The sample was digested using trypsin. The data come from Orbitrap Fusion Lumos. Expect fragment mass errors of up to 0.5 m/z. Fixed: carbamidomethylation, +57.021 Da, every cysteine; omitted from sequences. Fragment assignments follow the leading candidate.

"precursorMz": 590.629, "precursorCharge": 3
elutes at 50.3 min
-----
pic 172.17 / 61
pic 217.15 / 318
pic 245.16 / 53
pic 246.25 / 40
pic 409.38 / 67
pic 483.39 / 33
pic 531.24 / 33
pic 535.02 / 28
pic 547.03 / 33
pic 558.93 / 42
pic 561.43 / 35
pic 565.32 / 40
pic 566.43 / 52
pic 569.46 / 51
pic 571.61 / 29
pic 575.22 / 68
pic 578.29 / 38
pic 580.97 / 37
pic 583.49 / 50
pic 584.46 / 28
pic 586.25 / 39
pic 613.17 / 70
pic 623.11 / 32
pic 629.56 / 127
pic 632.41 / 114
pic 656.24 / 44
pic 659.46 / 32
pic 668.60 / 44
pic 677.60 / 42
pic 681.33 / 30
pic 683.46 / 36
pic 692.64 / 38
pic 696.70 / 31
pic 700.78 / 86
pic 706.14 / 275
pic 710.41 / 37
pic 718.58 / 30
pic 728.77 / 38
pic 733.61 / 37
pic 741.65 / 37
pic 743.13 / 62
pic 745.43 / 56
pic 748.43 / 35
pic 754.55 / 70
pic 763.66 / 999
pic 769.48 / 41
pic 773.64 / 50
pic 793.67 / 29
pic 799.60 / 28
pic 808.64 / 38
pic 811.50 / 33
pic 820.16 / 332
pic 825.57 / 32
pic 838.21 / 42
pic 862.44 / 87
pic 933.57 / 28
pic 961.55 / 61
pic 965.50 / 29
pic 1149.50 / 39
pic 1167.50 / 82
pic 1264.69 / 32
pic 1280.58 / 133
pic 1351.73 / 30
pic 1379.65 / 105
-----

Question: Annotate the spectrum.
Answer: y5 at 561.43; y8 +RTF at 965.50; y8^2 at 483.39; y10^2 +GD at 569.46; y12^2 +ES at 677.60; y14^2 +DG at 763.66; y15^2 +I at 820.16; b2 +MI at 245.16; b9 at 961.55; a2 at 217.15; y13^2 or b13^2 at 706.14

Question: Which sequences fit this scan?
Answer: {"MIDGESGDRTFTTLVK": "99%"}